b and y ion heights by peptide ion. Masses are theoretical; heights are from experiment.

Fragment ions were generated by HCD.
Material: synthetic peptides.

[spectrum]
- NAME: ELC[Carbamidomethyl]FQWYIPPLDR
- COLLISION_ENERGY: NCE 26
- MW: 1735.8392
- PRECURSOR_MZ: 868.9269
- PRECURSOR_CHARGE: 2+
M/Z	Relative intensity	ion
175.119	200	y1
290.146	300	y2
403.165	600	b3
500.283	400	y4
550.233	200	b4
597.336	10000	y5
678.292	500	b5
710.420	1100	y6
864.371	700	b6
873.483	1899	y7
1027.434	1100	b7
1059.562	1600	y8
1140.518	1300	b8
1187.621	700	y9
1334.689	500	y10

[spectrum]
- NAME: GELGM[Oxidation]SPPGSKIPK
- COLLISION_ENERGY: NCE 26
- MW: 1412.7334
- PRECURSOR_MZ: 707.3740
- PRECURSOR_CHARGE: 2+
M/Z	Relative intensity	ion
244.166	10000	y2
504.212	909	b5
529.289	909	y10++
557.800	4546	y11++
591.244	1818	b6
614.342	8184	y12++
726.451	1818	y7
823.504	10000	y8
910.536	5454	y9
1114.593	1818	y11
1170.582	6362	b12

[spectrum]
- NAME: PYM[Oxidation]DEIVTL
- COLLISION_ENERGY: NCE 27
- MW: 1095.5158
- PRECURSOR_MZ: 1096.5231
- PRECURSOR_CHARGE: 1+
M/Z	Relative intensity	ion
261.123	700	b2
408.159	3501	b3
523.186	3999	b4
652.228	10000	b5
765.312	9102	b6
864.381	4700	b7
965.428	1500	b8

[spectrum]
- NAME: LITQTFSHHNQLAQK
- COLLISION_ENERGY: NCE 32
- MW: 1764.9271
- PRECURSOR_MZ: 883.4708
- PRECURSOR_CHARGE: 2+
M/Z	Relative intensity	ion
147.113	2106	y1
227.175	6313	b2
275.171	3157	y2
346.208	8945	y3
459.293	3157	y4
557.329	2106	b5
590.299	2106	b10++
654.328	4736	b11++
701.394	4211	y6
710.870	4211	b12++
746.389	5791	b13++
770.387	10000	y13++
810.418	4211	b14++
838.453	5791	y7
975.512	2632	y8
1062.544	3684	y9
1065.548	3157	b9
1179.591	2106	b10
1209.612	2632	y10
1307.649	3157	b11
1310.660	2632	y11
1420.733	3157	b12
1491.770	2632	b13
1539.766	2106	y13

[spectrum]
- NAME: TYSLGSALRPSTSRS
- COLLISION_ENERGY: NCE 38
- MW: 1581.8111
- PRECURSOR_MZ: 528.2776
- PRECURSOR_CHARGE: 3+
M/Z	Relative intensity	ion
106.050	300	y1
265.118	1200	b2
352.150	400	b3
395.712	200	y7++
450.231	200	y4
452.254	200	y8++
487.773	400	y9++
531.289	700	y10++
537.263	100	y5
559.799	4099	y11++
616.341	4900	y12++
634.315	1700	y6
659.857	10000	y13++
741.389	500	y14++

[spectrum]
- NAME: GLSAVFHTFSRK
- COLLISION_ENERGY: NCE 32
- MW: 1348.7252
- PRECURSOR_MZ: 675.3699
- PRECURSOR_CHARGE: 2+
M/Z	Relative intensity	ion
147.113	4600	y1
171.113	4900	b2
258.145	2600	b3
329.182	1500	b4
388.214	1100	y6++
390.246	900	y3
428.250	1200	b5
461.748	1600	y7++
511.283	1500	y8++
537.314	1200	y4
546.801	1200	y9++
590.317	3701	y10++
602.317	900	b11++
638.362	3501	y5
646.859	1000	y11++
712.378	600	b7
775.421	5000	y6
922.489	7002	y7
1021.558	4199	y8
1092.595	10000	y9
1179.627	7700	y10
1203.627	400	b11